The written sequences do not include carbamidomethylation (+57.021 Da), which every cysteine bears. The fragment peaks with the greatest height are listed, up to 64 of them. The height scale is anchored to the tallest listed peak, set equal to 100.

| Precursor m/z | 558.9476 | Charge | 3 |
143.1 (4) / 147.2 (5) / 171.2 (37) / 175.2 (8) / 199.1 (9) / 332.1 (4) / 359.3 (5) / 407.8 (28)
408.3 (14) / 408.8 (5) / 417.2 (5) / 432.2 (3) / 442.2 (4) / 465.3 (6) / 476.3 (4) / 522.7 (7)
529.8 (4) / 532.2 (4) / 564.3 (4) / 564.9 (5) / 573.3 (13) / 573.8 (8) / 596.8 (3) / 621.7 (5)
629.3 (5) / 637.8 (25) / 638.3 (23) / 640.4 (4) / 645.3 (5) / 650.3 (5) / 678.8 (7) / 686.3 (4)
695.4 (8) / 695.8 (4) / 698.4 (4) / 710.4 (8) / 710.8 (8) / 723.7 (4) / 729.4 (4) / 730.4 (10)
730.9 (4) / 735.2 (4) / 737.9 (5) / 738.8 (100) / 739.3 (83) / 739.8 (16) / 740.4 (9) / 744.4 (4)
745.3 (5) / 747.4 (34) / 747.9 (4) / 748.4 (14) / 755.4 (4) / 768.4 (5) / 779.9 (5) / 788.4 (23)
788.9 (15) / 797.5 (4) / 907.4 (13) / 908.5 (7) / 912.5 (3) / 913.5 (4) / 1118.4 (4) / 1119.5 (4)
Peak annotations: 175.2 y1 +R | 359.3 y3 +AL | 407.8 y7++ | 465.3 y8++ +D | 529.8 y9++ +E | 573.3 y10++ +S | 637.8 y11++ +E | 695.4 y12++ +D | 738.8 y13++ +S | 788.4 y14++ +V | 199.1 b2 +VV | 698.4 y6-NH3 | 171.2 a2
Peptide: VVSDESEDVRAEALR, firm
Mods: none
Formula: C68H115N21O28
Calculated mass: 1673.8220 Da
Error: -0.6 ppm
Intensity explained: 39%
Protein's organism: Trichodesmium erythraeum

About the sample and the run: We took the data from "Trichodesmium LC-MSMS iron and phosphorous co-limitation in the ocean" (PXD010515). The sample was prepared from Trichodesmium erythraeum IMS101. Sample conditions: strain: IMS101. Proteins were proteolysed with trypsin. What were the spectra measured on? Orbitrap Fusion. MS2 resolution: low (0.5 m/z tolerance).